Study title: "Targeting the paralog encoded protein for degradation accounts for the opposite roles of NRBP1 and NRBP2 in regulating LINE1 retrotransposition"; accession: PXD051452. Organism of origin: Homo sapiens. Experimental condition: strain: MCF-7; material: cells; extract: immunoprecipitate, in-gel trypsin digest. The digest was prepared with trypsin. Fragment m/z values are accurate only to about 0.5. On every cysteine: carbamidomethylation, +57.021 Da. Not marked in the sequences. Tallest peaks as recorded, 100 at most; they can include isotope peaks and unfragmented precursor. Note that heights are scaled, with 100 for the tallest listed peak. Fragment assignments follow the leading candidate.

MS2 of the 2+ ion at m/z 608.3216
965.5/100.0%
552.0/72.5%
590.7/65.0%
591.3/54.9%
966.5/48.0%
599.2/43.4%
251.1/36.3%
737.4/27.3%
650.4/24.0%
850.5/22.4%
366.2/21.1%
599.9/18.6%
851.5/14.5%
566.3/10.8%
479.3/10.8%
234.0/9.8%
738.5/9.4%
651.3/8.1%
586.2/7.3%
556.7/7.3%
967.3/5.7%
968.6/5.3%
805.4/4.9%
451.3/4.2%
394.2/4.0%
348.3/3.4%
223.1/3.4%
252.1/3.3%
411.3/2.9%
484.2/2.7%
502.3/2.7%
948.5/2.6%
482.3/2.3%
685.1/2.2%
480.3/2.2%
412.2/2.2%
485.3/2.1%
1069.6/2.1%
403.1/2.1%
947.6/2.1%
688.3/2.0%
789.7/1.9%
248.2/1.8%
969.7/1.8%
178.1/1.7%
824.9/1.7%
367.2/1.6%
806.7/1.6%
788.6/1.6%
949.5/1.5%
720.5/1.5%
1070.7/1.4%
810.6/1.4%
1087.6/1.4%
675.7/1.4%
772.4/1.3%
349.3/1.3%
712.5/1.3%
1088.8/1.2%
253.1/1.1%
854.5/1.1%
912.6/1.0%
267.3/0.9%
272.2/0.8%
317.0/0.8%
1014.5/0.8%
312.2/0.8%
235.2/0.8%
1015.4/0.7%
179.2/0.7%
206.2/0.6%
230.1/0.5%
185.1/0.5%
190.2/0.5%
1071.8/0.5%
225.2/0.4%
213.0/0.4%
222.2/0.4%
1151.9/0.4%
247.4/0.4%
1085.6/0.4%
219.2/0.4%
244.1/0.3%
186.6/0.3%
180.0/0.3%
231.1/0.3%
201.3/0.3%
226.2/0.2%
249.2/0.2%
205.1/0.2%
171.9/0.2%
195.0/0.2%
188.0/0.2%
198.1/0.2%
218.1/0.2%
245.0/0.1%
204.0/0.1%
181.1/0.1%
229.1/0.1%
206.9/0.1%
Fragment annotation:
y3 +YTK 411.3
y4 +A 482.3
y6 +PA 650.4
y7 +S 737.4
y8 +L 850.5
y9 +D 965.5
y10++ +H 552.0
b2 +LH 251.1
b3 +D 366.2
b4 +L 479.3
b5 +S 566.3
b8 +PAA 805.4
b9 +Y 968.6
b10 +T 1069.6
y3-NH3 394.2
y9-H2O 947.6
y9-NH3 948.5
b3-H2O 348.3
a2 223.1
a4 451.3
precursor-H2O++ 599.2
b3 M+1 367.2
b4 M+1 480.3
y6 M+1 651.3
y7 M+1 738.5
y8 M+1 851.5
y9-NH3 M+1 949.5
y9 M+1 966.5
b9 M+1 969.7
b10 M+1 1070.7
Call: LHDLSPAAYTK
Confidence: confident, 99%
Other contenders: -
Mods: none | Calculated monoisotopic mass: 1214.6295 Da | Explained intensity: 69% | Backbone bonds with an ion: 9 of 10 | Source protein: Nuclear factor of activated T-cells, cytoplasmic 1 (NFATC1, O95644) | Species: Homo sapiens | Observed mass: 1214.629 Da | Order not fixed by the main ion series: P6-A7